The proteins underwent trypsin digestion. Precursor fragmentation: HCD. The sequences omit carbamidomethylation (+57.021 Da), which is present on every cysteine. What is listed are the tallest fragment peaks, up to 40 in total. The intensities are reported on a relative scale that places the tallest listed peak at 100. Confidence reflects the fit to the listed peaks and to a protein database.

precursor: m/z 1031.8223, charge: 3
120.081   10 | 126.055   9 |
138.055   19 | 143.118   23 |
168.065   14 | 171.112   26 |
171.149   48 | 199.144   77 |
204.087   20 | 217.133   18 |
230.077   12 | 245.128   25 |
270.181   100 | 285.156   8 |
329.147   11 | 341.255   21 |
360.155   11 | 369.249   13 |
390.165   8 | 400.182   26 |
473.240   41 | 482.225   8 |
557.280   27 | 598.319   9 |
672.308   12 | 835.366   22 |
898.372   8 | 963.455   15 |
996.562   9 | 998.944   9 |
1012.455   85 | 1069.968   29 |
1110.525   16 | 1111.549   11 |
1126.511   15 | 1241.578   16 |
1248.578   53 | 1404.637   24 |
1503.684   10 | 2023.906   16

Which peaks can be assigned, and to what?
- Imm-F, 120.081
- VA-CO internal, 143.118
- VA internal, 171.112
- a(2), 171.149
- b(2), 199.144
- PF-CO internal, 217.133
- ND internal, 230.077
- PF internal, 245.128
- b(3), 270.181
- AVN internal, 285.156
- VND internal, 329.147
- a(4), 341.255
- DPF internal, 360.155
- b(4), 369.249
- PEY internal, 390.165
- AVND internal, 400.182
- DPFI internal, 473.240
- y(5), 557.280
- b(6), 598.319
- y(6), 672.308
- y(7), 835.366
- y(8), 963.455
- y(16)++, 1012.455
- y(17)++, 1069.968
- y(9), 1110.525
- y(18)++, 1126.511
- y(10), 1241.578
- y(20)++, 1248.578
- y(11), 1404.637
- y(12), 1503.684
- y(16), 2023.906

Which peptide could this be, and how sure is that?
VVAVNDPFIDPEYMVYMFKYDSTHGR 99%